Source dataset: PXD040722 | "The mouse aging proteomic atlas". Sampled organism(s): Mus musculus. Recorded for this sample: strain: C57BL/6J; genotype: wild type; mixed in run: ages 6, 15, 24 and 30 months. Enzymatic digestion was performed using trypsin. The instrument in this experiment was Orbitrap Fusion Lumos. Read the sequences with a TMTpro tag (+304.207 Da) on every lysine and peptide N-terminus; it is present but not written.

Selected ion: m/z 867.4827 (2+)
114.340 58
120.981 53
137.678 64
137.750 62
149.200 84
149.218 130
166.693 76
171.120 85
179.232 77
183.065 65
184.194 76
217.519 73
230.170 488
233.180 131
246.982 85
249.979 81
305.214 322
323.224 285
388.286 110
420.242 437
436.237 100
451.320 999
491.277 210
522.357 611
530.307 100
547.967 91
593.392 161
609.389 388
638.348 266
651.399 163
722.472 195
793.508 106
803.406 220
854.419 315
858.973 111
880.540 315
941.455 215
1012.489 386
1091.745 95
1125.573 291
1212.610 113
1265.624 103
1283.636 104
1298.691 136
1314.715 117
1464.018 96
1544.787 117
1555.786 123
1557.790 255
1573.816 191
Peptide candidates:
1) DAFTDSALSAK (confidence 0.99)
Mods: only the fixed ones
Molecular formula: C64[13C]14H126N14[15N]4O25
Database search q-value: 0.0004
Protein: Ataxin-2 (Atxn2, O70305)
Residues: 321-331
Taxon: Mus musculus
Observed mass: 1732.951 Da
Order taken from the database: T4-D5
Ions assigned: [(305.214, "cleaved tag"), (420.242, "b1"), (451.320, "y1"), (491.277, "b2"), (522.357, "y2"), (609.389, "y3"), (638.348, "b3"), (722.472, "y4"), (793.508, "y5"), (854.419, "b5"), (858.973, "precursor-NH3++"), (880.540, "y6"), (941.455, "b6"), (1012.489, "b7"), (1125.573, "b8"), (1212.610, "b9"), (1265.624, "b10-H2O"), (1283.636, "b10"), (1314.715, "y10")]